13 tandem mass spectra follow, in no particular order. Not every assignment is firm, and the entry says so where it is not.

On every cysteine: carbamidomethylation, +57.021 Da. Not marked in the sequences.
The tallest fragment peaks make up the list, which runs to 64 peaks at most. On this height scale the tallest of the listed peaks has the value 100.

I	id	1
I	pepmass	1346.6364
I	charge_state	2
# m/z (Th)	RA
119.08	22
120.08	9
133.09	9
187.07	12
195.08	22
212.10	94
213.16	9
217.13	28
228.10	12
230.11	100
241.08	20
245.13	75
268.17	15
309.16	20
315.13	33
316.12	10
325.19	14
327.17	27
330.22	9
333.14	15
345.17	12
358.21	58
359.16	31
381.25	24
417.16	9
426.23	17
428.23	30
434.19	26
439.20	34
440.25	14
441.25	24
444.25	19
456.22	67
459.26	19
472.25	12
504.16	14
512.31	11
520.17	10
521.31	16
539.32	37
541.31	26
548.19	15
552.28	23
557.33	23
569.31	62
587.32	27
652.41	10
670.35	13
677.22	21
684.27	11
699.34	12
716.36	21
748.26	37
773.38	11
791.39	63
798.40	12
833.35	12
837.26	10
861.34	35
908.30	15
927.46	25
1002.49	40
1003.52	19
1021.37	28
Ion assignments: 333.14: y(3) +QEG; 434.19: y(4) +T; 791.39: y(7) +PFI; 1002.49: y(9) +PN; 345.17: b(4); 444.25: b(5) +V; 557.33: b(6) +L; 187.07: y(2)-H2O; 315.13: y(3)-H2O; 316.12: y(3)-NH3; 417.16: y(4)-NH3; 773.38: y(7)-H2O; 228.10: b(3)-H2O; 327.17: b(4)-H2O; 426.23: b(5)-H2O; 539.32: b(6)-H2O; 652.41: b(7)-H2O; 309.16: int PNP; 325.19: int IPN; 358.21: int PFI; 359.16: int TQE; 456.22: int PNPF; 459.26: int PFIT; 504.16: int CPMD; 548.19: int PMDGM[Oxidation]; 569.31: int PNPFI; 587.32: int PFITQ; 670.35: int PNPFIT; 677.22: int PMDGM[Oxidation]E; 716.36: int PFITQE; 120.08: immonium F
Best hit: GTSVVLICPMDGM[Oxidation]EAIPNPFITQEG
Conf.: 50%
Not ruled out: GTSVVLICPM[Oxidation]DGMEAIPNPFITQEG (40%)
Protein match: U6 snRNA-associated Sm-like protein LSm7 (LOC118272094, A0A2H1W5F3)
Species: Spodoptera frugiperda
Neutral mass: 2691.258 Da

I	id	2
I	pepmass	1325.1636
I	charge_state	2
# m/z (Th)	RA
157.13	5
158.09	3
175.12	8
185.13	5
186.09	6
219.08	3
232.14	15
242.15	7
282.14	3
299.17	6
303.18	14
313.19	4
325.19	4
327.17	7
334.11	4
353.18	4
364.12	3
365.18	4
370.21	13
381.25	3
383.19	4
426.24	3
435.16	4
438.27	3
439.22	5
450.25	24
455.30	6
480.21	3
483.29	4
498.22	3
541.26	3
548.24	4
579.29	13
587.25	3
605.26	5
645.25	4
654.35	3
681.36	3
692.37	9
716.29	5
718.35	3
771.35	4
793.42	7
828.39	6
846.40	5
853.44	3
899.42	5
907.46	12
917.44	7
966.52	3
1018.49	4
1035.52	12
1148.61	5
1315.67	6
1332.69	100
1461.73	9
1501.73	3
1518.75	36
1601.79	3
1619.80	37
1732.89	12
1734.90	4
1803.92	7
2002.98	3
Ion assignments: 175.12: y(1) +R; 232.14: y(2) +G; 303.18: y(3) +A; 450.25: y(4) +F; 579.29: y(5) +E; 692.37: y(6) +L; 793.42: y(7) +T; 907.46: y(8) +N; 1035.52: y(9) +Q; 1148.61: y(10) +L; 1332.69: y(12) +PS; 1461.73: y(13) +E; 1518.75: y(14) +G; 1619.80: y(15) +T; 1732.89: y(16) +L; 1803.92: y(17) +A; 185.13: b(2) +AL; 313.19: b(3) +Q; 370.21: b(4) +G; 483.29: b(5) +L; 846.40: b(8) +TDM[Oxidation]; 917.44: b(9) +A; 1501.73: b(15); 158.09: y(1)-NH3; 1018.49: y(9)-NH3; 1315.67: y(12)-NH3; 1601.79: y(15)-H2O; 353.18: b(4)-NH3; 681.36: b(7)-H2O; 828.39: b(8)-H2O; 853.44: b(9)-CH4SO; 899.42: b(9)-H2O; 966.52: b(10)-CH4SO; 157.13: a(2); 455.30: a(5); 186.09: int QG; 219.08: int M[Oxidation]A; 242.15: int LQ; 299.17: int LQG; 334.11: int DM[Oxidation]A; 364.12: int TDM[Oxidation]; 426.24: int PSLQ; 435.16: int TDM[Oxidation]A
Best hit: ALQGLTDM[Oxidation]ALTGEPSLQNTLEFAGR
Conf.: 99%
Modified residues: oxidation on M8
Formula: C113H185N31O40S
Mass error: +0.4 ppm
Matched intensity: 85%
Protein match: General transcription factor IIH subunit (LOC118268935, A0A2H1VSI9)
Species: Spodoptera frugiperda
Neutral mass: 2648.313 Da

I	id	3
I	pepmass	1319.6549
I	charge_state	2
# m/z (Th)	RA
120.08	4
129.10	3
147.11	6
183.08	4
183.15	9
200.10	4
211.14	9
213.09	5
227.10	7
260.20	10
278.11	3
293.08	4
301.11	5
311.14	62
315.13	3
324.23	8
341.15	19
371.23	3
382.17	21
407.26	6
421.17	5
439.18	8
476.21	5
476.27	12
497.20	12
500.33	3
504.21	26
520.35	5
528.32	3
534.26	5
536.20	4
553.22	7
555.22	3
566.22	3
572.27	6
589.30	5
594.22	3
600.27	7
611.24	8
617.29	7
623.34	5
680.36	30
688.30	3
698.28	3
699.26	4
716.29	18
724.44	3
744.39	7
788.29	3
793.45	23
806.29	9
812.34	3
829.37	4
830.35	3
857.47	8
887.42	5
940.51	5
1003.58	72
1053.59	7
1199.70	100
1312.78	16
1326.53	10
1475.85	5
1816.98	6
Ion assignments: 147.11: y(1) +K; 260.20: y(2) +I; 476.27: y(4) +SE; 623.34: y(5) +F; 680.36: y(6) +G; 793.45: y(7) +I; 1003.58: y(9) +PI; 1199.70: y(11) +PV; 1312.78: y(12) +I; 1475.85: y(13) +Y; 183.08: b(2) +[Gln->pyro-Glu]-QA; 311.14: b(3) +Q; 382.17: b(4) +A; 497.20: b(5) +D; 611.24: b(6) +N; 1326.53: b(12); 129.10: y(1)-H2O; 371.23: y(3)-H2O; 594.22: b(6)-NH3; 806.29: b(8)-NH3; 183.15: int IP-CO; 200.10: int AQ; 211.14: int IP; 213.09: int PD; 227.10: int PE; 278.11: int NY; 301.11: int ADN; 315.13: int QAD; 324.23: int PII; 341.15: int PEN; 407.26: int IPVP; 421.17: int GFSE; 439.18: int PDPE; 504.21: int PENY; 520.35: int PVPII; 528.32: int PIIGF; 553.22: int PDPEN; 617.29: int PENYI; 716.29: int PDPENY; 120.08: immonium F
Best hit: [Gln->pyro-Glu]-QAQADNPDPENYIPVPIIGFSEIK
Conf.: 99%
Modified residues: cyclisation to pyroglutamate on the N-terminus
Formula: C120H180N28O39
Mass error: -0.4 ppm
Matched intensity: 84%
Neutral mass: 2637.295 Da

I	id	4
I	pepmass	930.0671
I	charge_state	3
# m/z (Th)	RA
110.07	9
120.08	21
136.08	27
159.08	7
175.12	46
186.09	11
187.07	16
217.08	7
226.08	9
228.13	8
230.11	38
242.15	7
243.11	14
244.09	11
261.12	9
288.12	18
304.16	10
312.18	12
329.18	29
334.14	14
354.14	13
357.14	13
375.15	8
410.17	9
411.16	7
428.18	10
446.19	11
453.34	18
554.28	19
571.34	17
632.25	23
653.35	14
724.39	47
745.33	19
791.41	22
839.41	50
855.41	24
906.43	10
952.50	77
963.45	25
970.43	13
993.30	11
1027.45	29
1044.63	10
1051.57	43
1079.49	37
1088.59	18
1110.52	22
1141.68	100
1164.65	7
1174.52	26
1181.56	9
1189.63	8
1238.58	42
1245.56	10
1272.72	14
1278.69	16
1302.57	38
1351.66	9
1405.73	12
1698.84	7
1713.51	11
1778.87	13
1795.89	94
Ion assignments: 175.12: y(1) +R; 312.18: y(2) +H; 554.28: y(4) +NQ; 653.35: y(5) +V; 724.39: y(6) +A; 839.41: y(7) +D; 952.50: y(8) +L; 1051.57: y(9) +V; 1164.65: y(10) +L; 1278.69: y(11) +N; 1698.84: y(14) +PCY; 1795.89: y(15) +P; 187.07: b(2) +AD; 244.09: b(3) +G; 993.30: b(9); 1778.87: y(15)-NH3; 226.08: b(3)-H2O; 354.14: b(4)-H2O; 159.08: a(2); 186.09: int GQ; 228.13: int NL; 243.11: int NQ; 632.25: int PPCYN; 745.33: int PPCYNL; 110.07: immonium H; 136.08: immonium Y
Best hit: ADGQGCEDCPPCYNLVLDAVNQHR
Conf.: 99%
Modified residues: only the fixed ones
Formula: C113H174N36O41S3
Mass error: -0.2 ppm
Matched intensity: 46%
Neutral mass: 2787.179 Da

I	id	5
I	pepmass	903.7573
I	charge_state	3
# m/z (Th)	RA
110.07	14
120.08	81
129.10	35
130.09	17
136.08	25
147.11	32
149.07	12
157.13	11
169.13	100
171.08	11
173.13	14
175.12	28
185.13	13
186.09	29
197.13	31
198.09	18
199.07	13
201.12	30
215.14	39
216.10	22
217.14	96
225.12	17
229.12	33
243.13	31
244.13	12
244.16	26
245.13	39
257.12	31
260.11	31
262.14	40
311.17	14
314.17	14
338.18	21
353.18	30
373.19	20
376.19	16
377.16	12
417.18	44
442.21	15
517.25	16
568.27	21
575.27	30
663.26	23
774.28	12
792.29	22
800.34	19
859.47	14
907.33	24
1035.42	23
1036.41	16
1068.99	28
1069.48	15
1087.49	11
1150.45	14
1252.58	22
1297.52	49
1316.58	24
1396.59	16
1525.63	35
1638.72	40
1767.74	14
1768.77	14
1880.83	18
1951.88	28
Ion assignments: 147.11: y(1) +K; 262.14: y(2) +D; 663.26: y(6); 792.29: y(7) +E; 907.33: y(8) +D; 1035.42: y(9) +K; 1150.45: y(10) +D; 1297.52: y(11) +F; 1396.59: y(12) +V; 1525.63: y(13) +E; 1638.72: y(14) +I; 1767.74: y(15) +E; 1880.83: y(16) +L; 1951.88: y(17) +A; 1068.99: y(19)++ +GQ; 245.13: b(2) +IM; 373.19: b(3) +Q; 129.10: y(1)-H2O; 130.09: y(1)-NH3; 244.13: y(2)-H2O; 774.28: y(7)-H2O; 442.21: b(4)-H2O; 217.14: a(2); 157.13: int AL-CO; 173.13: int SL-CO; 185.13: int AL; 186.09: int GQ; 198.09: int QS-H2O; 201.12: int SL; 215.14: int LE-CO; 216.10: int QS; 225.12: int LE-H2O; 229.12: int EV; 243.13: int LE; 257.12: int GQA; 260.11: int MQ; 314.17: int ALE; 120.08: immonium F
Best hit: IMQSLGQALEIEVFDKDEGNDDDK
Conf.: 99%
Modified residues: none
Formula: C114H181N29O45S
Mass error: +0.5 ppm
Matched intensity: 64%
Protein match: SFRICE_000544 (SFRICE_000544, A0A2H1WPA4)
Species: Spodoptera frugiperda
Neutral mass: 2708.250 Da

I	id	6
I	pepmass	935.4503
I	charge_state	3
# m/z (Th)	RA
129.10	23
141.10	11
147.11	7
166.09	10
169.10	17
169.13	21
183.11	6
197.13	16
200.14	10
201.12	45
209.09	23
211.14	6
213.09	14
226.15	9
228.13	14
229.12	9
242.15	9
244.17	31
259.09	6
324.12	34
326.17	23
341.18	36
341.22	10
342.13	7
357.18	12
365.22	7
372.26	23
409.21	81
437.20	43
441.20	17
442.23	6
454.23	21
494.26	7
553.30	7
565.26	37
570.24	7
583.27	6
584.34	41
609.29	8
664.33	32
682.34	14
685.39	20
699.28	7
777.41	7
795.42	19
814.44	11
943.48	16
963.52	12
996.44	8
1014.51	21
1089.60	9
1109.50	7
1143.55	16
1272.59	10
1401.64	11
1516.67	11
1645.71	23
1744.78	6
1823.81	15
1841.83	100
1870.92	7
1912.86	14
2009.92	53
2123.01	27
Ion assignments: 147.11: y(1) +K; 244.17: y(2) +P; 372.26: y(3) +K; 584.34: y(5) +PD; 685.39: y(6) +T; 943.48: y(8) +EE; 1014.51: y(9) +A; 1143.55: y(10) +E; 1272.59: y(11) +E; 1401.64: y(12) +E; 1516.67: y(13) +D; 1645.71: y(14) +E; 1744.78: y(15) +V; 1841.83: y(16) +P; 1912.86: y(17) +A; 2009.92: y(18) +P; 2123.01: y(19) +L; 342.13: b(3) +EPD; 583.27: b(5) +IQ; 682.34: b(6) +V; 795.42: b(7) +L; 963.52: b(9) +PA; 129.10: y(1)-H2O; 226.15: y(2)-H2O; 1823.81: y(16)-H2O; 209.09: b(2)-H2O; 324.12: b(3)-H2O; 437.20: b(4)-H2O; 565.26: b(5)-H2O; 664.33: b(6)-H2O; 777.41: b(7)-H2O; 141.10: int PA-CO; 169.10: int PA; 169.13: int PV-CO; 197.13: int PV; 200.14: int QV-CO; 201.12: int DI-CO; 211.14: int LP; 213.09: int PD; 228.13: int QV; 229.12: int DI; 242.15: int IQ; 259.09: int EE; 326.17: int PDI; 341.18: int PDK; 341.22: int IQV; 357.18: int DIQ; 365.22: int PAPV; 441.20: int PVED; 454.23: int PDIQ; 494.26: int PAPVE; 553.30: int PDIQV; 570.24: int PVEDE; 609.29: int PAPVED; 699.28: int PVEDEE
Best hit: EPDIQVLPAPVEDEEEAEETPDKPK
Conf.: 99%
Modified residues: none
Formula: C121H190N28O48
Mass error: +0.1 ppm
Matched intensity: 88%
Protein match: Transcription initiation factor TFIID subunit 5 (LOC118273297, A0A2H1X0B5)
Species: Spodoptera frugiperda
Neutral mass: 2803.329 Da

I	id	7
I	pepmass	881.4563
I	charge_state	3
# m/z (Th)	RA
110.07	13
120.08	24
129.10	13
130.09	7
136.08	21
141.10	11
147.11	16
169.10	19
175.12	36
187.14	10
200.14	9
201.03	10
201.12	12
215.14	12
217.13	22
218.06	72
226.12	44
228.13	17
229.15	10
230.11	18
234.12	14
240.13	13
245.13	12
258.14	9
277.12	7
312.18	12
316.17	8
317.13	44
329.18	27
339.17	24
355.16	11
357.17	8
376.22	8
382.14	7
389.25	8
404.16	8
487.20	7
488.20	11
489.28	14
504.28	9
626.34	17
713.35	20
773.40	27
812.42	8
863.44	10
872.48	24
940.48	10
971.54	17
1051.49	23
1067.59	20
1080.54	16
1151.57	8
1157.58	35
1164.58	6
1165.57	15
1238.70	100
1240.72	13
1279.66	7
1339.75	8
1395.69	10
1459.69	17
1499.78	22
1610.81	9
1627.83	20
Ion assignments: 175.12: y(1) +R; 489.28: y(5); 626.34: y(6) +H; 773.40: y(7) +F; 872.48: y(8) +V; 971.54: y(9) +V; 1238.70: y(12) +PGL; 1339.75: y(13) +T; 1499.78: y(14) +C; 1627.83: y(15) +Q; 218.06: b(2) +GC; 317.13: b(3) +V; 1067.59: y(10)-NH3; 1610.81: y(15)-NH3; 187.14: int LT-CO; 200.14: int QV-CO; 201.12: int IS; 215.14: int LT; 228.13: int QV; 230.11: int TQ; 240.13: int ISG-H2O; 258.14: int ISG; 329.18: int TQV; 110.07: immonium H; 120.08: immonium F
Best hit: GCVISGLTQVQCTPGLVVFHSGVAR
Conf.: 99%
Modified residues: only the fixed ones
Formula: C114H188N34O34S2
Mass error: +0.1 ppm
Matched intensity: 53%
Neutral mass: 2641.347 Da

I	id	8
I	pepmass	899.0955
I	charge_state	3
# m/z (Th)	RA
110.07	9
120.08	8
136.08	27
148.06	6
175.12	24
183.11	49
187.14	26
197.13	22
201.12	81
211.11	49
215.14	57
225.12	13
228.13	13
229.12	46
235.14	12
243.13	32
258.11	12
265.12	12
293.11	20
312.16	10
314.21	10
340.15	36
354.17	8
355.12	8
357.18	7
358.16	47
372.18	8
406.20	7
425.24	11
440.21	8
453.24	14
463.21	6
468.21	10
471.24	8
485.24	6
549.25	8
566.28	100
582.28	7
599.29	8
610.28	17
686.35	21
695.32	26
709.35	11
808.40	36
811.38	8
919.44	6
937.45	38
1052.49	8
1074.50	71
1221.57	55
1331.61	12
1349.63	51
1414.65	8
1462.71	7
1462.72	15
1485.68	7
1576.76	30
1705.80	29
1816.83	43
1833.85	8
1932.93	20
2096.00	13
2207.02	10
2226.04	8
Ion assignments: 175.12: y(1) +R; 566.28: y(4) +PMY; 695.32: y(5) +E; 808.40: y(6) +L; 937.45: y(7) +E; 1074.50: y(8) +H; 1221.57: y(9) +F; 1349.63: y(10) +Q; 1462.72: y(11) +I; 1576.76: y(12) +N; 1705.80: y(13) +E; 1833.85: y(14) +Q; 1932.93: y(15) +V; 2096.00: y(16) +Y; 229.12: b(2) +EV; 358.16: b(3) +E; 471.24: b(4) +I; 549.25: y(4)-NH3; 919.44: y(7)-H2O; 1816.83: y(14)-NH3; 2207.02: y(17)-H2O; 211.11: b(2)-H2O; 340.15: b(3)-H2O; 453.24: b(4)-H2O; 582.28: b(5)-H2O; 201.12: a(2); 215.14: int EI-CO; 225.12: int EI-H2O; 228.13: int VQ; 243.13: int EI; 258.11: int QE; 265.12: int EY-CO; 293.11: int EY; 357.18: int VQE; 372.18: int EIE; 406.20: int IEY; 485.24: int QENI; 110.07: immonium H; 120.08: immonium F; 136.08: immonium Y
Best hit: EVEIEYVQENIQFHELEPMYR
Conf.: 99%
Modified residues: none
Formula: C121H179N29O39S
Mass error: +0.4 ppm
Matched intensity: 79%
Protein match: Splicing factor 3B subunit 2 (LOC118275614, A0A9R0DE32)
Species: Spodoptera frugiperda
Neutral mass: 2694.265 Da

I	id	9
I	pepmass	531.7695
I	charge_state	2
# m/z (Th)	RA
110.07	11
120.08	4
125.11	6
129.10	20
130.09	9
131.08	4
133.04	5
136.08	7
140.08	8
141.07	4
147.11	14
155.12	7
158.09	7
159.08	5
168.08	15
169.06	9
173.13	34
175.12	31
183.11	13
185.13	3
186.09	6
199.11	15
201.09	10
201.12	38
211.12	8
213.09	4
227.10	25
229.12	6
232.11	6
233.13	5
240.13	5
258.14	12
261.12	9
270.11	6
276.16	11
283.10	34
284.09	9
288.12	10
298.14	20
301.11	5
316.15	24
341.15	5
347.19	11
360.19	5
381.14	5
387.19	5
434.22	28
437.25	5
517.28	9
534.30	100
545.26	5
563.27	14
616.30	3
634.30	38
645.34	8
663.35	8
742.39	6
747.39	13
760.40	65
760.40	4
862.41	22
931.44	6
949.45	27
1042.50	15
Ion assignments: 147.11: y(1) +K; 276.16: y(2) +E; 347.19: y(3) +A; 434.22: y(4) +S; 563.27: y(5) +E; 634.30: y(6) +A; 747.39: y(7) +I; 862.41: y(8) +D; 949.45: y(9) +S; 201.12: b(2) +LS; 316.15: b(3) +D; 129.10: y(1)-H2O; 130.09: y(1)-NH3; 258.14: y(2)-H2O; 545.26: y(5)-H2O; 616.30: y(6)-H2O; 931.44: y(9)-H2O; 183.11: b(2)-H2O; 298.14: b(3)-H2O; 173.13: a(2); 270.11: int AES-H2O; 288.12: int AES; 387.19: int SDIA
Best hit: LSDIAESAEK
Conf.: 99%
Modified residues: none
Formula: C44H75N11O19
Mass error: +0.4 ppm
Matched intensity: 43%
Neutral mass: 1061.524 Da

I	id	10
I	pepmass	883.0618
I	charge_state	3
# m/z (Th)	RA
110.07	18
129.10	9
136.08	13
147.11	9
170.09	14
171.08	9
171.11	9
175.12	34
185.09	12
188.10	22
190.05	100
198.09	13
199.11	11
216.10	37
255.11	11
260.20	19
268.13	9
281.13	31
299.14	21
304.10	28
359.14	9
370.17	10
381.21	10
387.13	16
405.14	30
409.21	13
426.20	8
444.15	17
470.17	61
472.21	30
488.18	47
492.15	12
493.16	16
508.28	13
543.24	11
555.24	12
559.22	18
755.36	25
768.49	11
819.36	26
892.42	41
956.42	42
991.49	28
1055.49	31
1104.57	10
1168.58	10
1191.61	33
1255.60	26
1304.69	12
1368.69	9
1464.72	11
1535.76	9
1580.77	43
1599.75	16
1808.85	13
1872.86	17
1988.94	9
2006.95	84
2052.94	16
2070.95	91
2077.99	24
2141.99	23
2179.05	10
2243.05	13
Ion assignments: 175.12: y(1) +R; 472.21: y(3) +CH; 819.36: y(6) +SLM[Oxidation]; 956.42: y(7) +H; 1055.49: y(8) +V; 1168.58: y(9) +I; 1255.60: y(10) +S; 1368.69: y(11) +L; 1599.75: y(13) +AC; 1872.86: y(16) +SAD; 2070.95: y(18) +PT; 2141.99: y(19) +A; 2243.05: y(20) +T; 190.05: b(1) +[Acetyl]-M[Oxidation]; 304.10: b(2) +N; 405.14: b(3) +T; 555.24: y(4)-CH4SO; 755.36: y(6)-CH4SO; 892.42: y(7)-CH4SO; 991.49: y(8)-CH4SO; 1104.57: y(9)-CH4SO; 1191.61: y(10)-CH4SO; 1304.69: y(11)-CH4SO; 1464.72: y(12)-CH4SO; 1535.76: y(13)-CH4SO; 1808.85: y(16)-CH4SO; 2006.95: y(18)-CH4SO; 2052.94: y(18)-H2O; 2077.99: y(19)-CH4SO; 2179.05: y(20)-CH4SO; 387.13: b(3)-H2O; 488.18: b(4)-H2O; 559.22: b(5)-H2O; 171.11: int PT-CO; 188.10: int NT-CO; 198.09: int NT-H2O; 199.11: int PT; 216.10: int NT; 543.24: int PTSADA; 110.07: immonium H
Best hit: [Acetyl]-M[Oxidation]NTTAPTSADACLSIVHSLM[Oxidation]CHR
Conf.: 99%
Modified residues: acetylation on the N-terminus, oxidation on M1 and oxidation on M20
Formula: C106H175N33O38S4
Mass error: -0.9 ppm
Matched intensity: 73%
Neutral mass: 2646.164 Da

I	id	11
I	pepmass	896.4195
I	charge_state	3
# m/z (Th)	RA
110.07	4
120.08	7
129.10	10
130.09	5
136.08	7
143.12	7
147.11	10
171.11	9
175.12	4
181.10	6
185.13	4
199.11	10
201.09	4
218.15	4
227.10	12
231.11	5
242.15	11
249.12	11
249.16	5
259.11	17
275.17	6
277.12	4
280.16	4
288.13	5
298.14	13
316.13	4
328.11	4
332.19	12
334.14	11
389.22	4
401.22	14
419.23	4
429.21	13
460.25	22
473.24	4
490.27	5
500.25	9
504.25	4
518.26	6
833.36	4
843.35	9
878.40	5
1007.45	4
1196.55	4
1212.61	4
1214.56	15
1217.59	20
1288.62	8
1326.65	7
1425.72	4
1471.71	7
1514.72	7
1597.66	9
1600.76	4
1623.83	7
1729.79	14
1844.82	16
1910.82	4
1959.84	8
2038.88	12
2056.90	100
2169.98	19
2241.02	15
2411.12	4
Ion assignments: 147.11: y(1) +K; 218.15: y(2) +A; 275.17: y(3) +G; 332.19: y(4) +G; 460.25: y(6) +GA; 1214.56: y(13); 1471.71: y(15) +TR; 1600.76: y(16) +E; 1729.79: y(17) +E; 1844.82: y(18) +D; 1959.84: y(19) +D; 2056.90: y(20) +P; 2169.98: y(21) +L; 2241.02: y(22) +A; 2411.12: y(24) +GL; 277.12: b(2) +EF; 334.14: b(3) +G; 518.26: b(5) +LA; 129.10: y(1)-H2O; 130.09: y(1)-NH3; 1196.55: y(13)-H2O; 2038.88: y(20)-H2O; 259.11: b(2)-H2O; 316.13: b(3)-H2O; 429.21: b(4)-H2O; 500.25: b(5)-H2O; 249.12: a(2); 490.27: a(5); 143.12: int GL-CO; 171.11: int GL; 181.10: int PT-H2O; 185.13: int LA; 199.11: int PT; 242.15: int GLA; 328.11: int PDD; 389.22: int FGLA; 120.08: immonium F
Best hit: EFGLALPDDEETRPPTENTDGAGGAK
Conf.: 99%
Modified residues: none
Formula: C113H175N31O45
Mass error: +0.3 ppm
Matched intensity: 71%
Neutral mass: 2686.237 Da

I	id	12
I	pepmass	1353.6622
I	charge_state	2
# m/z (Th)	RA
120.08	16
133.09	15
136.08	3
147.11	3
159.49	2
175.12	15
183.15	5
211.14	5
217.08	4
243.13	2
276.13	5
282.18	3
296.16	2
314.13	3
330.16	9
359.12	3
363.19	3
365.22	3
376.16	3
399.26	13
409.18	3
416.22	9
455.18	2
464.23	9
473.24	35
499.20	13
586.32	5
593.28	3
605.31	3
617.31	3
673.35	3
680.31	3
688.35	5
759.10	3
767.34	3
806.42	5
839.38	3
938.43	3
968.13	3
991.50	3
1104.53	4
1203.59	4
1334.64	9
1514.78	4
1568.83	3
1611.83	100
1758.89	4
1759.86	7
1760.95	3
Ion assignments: 175.12: y(1) +R; 617.31: y(5); 688.35: y(6) +A; 1104.53: y(9) +TWE; 1203.59: y(10) +V; 1514.78: y(13) +PTL; 1611.83: y(14) +P; 806.42: y(14)++; 1758.89: y(15) +F; 217.08: b(2) +SE; 330.16: b(3) +L; 243.13: int EL; 276.13: int FQ; 296.16: int PPT; 473.24: int DLFP; 120.08: immonium F
Best hit: SELFQDDLFPPTLVTWEAWQGAR
Conf.: 90%
Modified residues: none
Formula: C126H180N30O37
Mass error: -1.0 ppm
Matched intensity: 58%
Neutral mass: 2705.310 Da

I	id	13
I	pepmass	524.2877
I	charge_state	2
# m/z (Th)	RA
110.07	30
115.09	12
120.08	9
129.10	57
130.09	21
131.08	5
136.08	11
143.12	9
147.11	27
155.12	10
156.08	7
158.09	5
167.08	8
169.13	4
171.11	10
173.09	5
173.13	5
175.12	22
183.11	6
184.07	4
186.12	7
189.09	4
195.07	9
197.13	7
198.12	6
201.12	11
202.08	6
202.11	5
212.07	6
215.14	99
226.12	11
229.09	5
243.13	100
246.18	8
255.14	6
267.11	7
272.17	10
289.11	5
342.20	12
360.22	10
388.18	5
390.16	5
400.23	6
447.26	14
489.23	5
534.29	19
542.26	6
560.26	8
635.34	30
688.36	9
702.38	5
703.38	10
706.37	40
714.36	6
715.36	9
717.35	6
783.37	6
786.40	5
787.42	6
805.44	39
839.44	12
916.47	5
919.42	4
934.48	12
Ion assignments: 147.11: y(1) +K; 246.18: y(2) +V; 360.22: y(3) +N; 447.26: y(4) +S; 534.29: y(5) +S; 635.34: y(6) +T; 706.37: y(7) +A; 805.44: y(8) +V; 934.48: y(9) +E; 243.13: b(2) +IE; 342.20: b(3) +V; 129.10: y(1)-H2O; 130.09: y(1)-NH3; 787.42: y(8)-H2O; 916.47: y(9)-H2O; 215.14: a(2); 143.12: int VA-CO; 171.11: int VA; 173.09: int AT; 184.07: int SN-H2O; 189.09: int TS; 202.08: int SN; 289.11: int SSN; 388.18: int SSNV; 390.16: int TSSN
Best hit: IEVATSSNVK
Conf.: 99%
Modified residues: none
Formula: C44H78N12O17
Mass error: +0.1 ppm
Matched intensity: 63%
Neutral mass: 1046.561 Da

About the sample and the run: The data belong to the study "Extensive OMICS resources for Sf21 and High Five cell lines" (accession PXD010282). Organisms in this study: Spodoptera frugiperda and Trichoplusia ni. Peptides were generated by digestion with trypsin. Where isotope peaks gave a fragment's charge, it was converted to its singly charged m/z.